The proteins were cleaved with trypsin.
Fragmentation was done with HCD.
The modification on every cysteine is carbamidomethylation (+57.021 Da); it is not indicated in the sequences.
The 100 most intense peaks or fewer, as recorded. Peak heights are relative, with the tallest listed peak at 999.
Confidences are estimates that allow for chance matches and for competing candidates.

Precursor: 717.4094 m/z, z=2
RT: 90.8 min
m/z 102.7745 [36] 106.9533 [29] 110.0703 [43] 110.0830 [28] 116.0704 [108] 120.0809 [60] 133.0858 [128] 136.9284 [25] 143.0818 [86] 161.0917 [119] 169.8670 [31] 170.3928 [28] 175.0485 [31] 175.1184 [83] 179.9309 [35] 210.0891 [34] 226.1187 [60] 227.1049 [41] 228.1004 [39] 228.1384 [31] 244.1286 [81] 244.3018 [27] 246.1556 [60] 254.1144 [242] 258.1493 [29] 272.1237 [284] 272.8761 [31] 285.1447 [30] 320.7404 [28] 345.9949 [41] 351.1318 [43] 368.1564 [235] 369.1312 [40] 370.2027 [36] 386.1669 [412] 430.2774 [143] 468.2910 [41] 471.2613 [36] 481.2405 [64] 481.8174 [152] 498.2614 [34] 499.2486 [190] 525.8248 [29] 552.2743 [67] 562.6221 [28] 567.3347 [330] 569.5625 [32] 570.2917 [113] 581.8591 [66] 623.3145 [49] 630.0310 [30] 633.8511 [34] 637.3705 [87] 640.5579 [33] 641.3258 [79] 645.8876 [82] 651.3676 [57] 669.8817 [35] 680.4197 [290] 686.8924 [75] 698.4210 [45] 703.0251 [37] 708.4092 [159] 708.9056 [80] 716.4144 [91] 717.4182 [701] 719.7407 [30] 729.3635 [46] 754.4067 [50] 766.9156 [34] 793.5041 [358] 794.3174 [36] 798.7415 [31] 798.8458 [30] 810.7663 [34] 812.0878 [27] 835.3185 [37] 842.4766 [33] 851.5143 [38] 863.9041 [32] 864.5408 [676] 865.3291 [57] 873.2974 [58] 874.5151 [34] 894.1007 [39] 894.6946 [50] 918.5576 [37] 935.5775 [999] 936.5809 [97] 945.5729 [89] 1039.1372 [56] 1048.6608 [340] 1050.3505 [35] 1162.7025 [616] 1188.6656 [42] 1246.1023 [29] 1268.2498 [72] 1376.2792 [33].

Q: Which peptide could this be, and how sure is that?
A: (+42.01)-TQNLAALLHAIAR, probability 99%

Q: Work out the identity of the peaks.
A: 175.1184 y1; 246.1556 y2; 430.2774 y4; 567.3347 y5; 680.4197 y6; 793.5041 y7; 864.5408 y8; 935.5775 y9; 468.2910 y9²⁺; 1048.6608 y10; 1162.7025 y11; 581.8591 y11²⁺; 645.8876 y12²⁺; 272.1237 b2; 386.1669 b3; 499.2486 b4; 570.2917 b5; 641.3258 b6; 754.4067 b7; 1188.6656 b11; 918.5576 y9-NH3; 637.3705 y12-NH3²⁺; 254.1144 b2-H2O; 368.1564 b3-H2O; 481.2405 b4-H2O; 552.2743 b5-H2O; 623.3145 b6-H2O; 116.0704 a1; 244.1286 a2; 708.4092 p-H2O²⁺; 717.4182 p²⁺; 143.0818 internal AA; 110.0703 imm. H; 708.9056 p-H2O²⁺ isotope; 936.5809 y9 isotope

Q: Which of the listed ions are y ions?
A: y1, y2, y4, y5, y6, y7, y8, y9, y10, y11 and y12.

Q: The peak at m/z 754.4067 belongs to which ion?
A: m/z 754.4067 is due to b7, that is, the first 7 residues (TQNLAAL), charge 1+.

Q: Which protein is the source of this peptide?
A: Endoplasmic reticulum aminopeptidase 2 (ERAP2, Q6P179), residues 852 to 864.